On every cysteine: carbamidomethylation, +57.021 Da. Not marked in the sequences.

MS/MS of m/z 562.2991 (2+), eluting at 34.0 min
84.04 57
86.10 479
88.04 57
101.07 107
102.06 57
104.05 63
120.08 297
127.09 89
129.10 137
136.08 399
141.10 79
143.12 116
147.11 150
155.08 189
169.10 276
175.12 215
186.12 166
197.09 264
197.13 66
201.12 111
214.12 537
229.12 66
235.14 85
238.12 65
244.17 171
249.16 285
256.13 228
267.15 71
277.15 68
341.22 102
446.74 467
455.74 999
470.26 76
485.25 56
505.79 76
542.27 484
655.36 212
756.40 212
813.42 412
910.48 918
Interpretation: VNPGTIGFYR 99%
Calculated mass: 1122.5822 Da | Mass error: +1.3 ppm | Intensity explained: 75% | Bond coverage: 7 of 9 | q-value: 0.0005 | Protein match: Aminopeptidase (PSYICH_LOCUS6241, A0A9P0CUU5) | Location: 634-643 | Organism: Psylliodes chrysocephalus | Order taken from the database: V1-N2, F8-Y9
What each peak is: 175.12: y1 | 485.25: y3 | 542.27: y4 | 655.36: y5 | 756.40: y6 | 813.42: y7 | 910.48: y8 | 455.74: y8++ | 214.12: b2 | 446.74: y8-H2O++ | 197.09: b2-NH3 | 186.12: a2 | 127.09: int(PG-CO) | 155.08: int(PG) | 238.12: int(PGT-H2O) | 256.13: int(PGT) | 86.10: immonium L/I | 120.08: immonium F | 136.08: immonium Y

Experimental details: The sample was sourced from Psylliodes chrysocephalus. The sample was digested using trypsin. The instrument in this experiment was Q Exactive; ions were fragmented by HCD.